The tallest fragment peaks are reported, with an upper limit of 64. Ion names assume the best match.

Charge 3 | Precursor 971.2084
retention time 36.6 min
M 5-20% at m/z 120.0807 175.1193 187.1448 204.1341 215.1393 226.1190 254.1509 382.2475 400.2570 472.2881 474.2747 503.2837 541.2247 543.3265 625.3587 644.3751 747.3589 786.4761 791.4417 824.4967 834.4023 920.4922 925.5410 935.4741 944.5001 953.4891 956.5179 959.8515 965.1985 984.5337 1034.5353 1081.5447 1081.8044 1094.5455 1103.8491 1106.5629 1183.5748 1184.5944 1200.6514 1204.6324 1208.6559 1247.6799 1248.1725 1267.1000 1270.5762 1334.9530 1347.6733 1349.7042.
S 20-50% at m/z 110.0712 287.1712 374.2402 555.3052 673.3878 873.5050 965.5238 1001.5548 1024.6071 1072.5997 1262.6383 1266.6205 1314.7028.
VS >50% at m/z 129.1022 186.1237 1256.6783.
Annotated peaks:
- 204.1341: y2 +GK
- 374.2402: y4 +GL
- 503.2837: y5 +E
- 673.3878: y7 +GL
- 786.4761: y8 +L
- 873.5050: y9 +S
- 1001.5548: y10 +Q
- 1072.5997: y11 +A
- 1200.6514: y12 +Q
- 1314.7028: y13 +N
- 944.5001: y18^2
- 1256.6783: y24^2
- 215.1393: b2 +LT
- 400.2570: b4 +GK
- 925.5410: b9
- 1024.6071: b10 +V
- 920.4922: b17^2
- 129.1022: y1-H2O
- 186.1237: y2-H2O
- 984.5337: y10-NH3
- 1247.6799: y24-H2O^2
- 1248.1725: y24-NH3^2
- 254.1509: b3-H2O
- 382.2475: b4-H2O
- 187.1448: a2
- 965.1985: precursor-H2O^3
- 965.5238: precursor-NH3^3
- 287.1712: internal-TGK
- 625.3587: internal-PLSDLV
ID: LTGKPLSDLVKATSWNQAQSLGLEGLGK
Match confidence: high, 90%
Modifications: none | Monoisotopic mass: 2910.5815 Da | Cleavages seen: 14 of 27 | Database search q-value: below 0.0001 | Protein: N-acetylglucosamine-6-phosphate deacetylase (Amuc_0948, B2UQP5) | Protein positions: 324-351 | Species: Akkermansia muciniphila

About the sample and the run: Derived from Akkermansia muciniphila ATCC BAA-835. Experimental condition: strain: MucT (ATCC BAA-835); material: cells; medium: basal medium; treatment: vehicle control; time: 21 h. Digestion: trypsin. The instrument in this experiment was Orbitrap Exploris 480; ions were fragmented by HCD.